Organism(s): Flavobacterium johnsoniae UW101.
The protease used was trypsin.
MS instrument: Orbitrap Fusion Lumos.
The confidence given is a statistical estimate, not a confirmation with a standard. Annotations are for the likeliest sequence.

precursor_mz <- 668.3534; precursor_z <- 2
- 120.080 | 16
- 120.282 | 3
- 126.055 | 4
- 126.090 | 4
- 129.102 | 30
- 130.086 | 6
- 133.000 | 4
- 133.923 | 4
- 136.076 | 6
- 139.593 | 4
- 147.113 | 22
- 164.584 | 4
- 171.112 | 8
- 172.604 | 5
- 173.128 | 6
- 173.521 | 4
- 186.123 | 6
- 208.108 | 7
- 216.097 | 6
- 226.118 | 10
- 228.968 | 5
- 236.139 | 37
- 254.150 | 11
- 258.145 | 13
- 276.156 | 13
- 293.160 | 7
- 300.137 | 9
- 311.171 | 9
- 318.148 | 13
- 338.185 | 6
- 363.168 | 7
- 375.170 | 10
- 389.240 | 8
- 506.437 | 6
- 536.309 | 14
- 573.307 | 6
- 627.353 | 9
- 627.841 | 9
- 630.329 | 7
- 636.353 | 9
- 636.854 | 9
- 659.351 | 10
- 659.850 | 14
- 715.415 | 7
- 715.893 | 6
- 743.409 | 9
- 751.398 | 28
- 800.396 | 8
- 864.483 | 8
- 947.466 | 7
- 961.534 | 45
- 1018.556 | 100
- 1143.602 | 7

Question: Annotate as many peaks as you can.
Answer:
- immonium F, 120.08
- y1-H2O, 129.10
- y1-NH3, 130.09
- y1, 147.11
- int(KG), 186.12
- int(SQ), 216.10
- b2-CH4SO, 254.15
- y2-H2O, 258.15
- y2, 276.16
- b5^2, 293.16
- b2-H2O, 300.14
- b3-CH4SO, 311.17
- b2, 318.15
- int(SQF), 363.17
- b3, 375.17
- y3, 389.24
- y4, 536.31
- int(PISQF), 573.31
- precursor-CH4SO^2, 636.35
- precursor-CH4SO^2+i, 636.85
- precursor-H2O^2, 659.35
- precursor-H2O^2+i, 659.85
- y6, 751.40
- b7, 800.40
- y7, 864.48
- b8, 947.47
- y8, 961.53
- y9, 1018.56

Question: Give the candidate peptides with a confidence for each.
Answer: [+42.0106]-M[+15.9949]KGPISQFIEK
ID confidence: 98%

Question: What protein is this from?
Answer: Deoxyhypusine synthase (Fjoh_2810, A5FG35), residues 1 to 11.

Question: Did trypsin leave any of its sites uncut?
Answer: It contains 1, located after K2.

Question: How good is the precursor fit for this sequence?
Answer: m/z calculated: 668.3525. Resulting error: +1.4 ppm.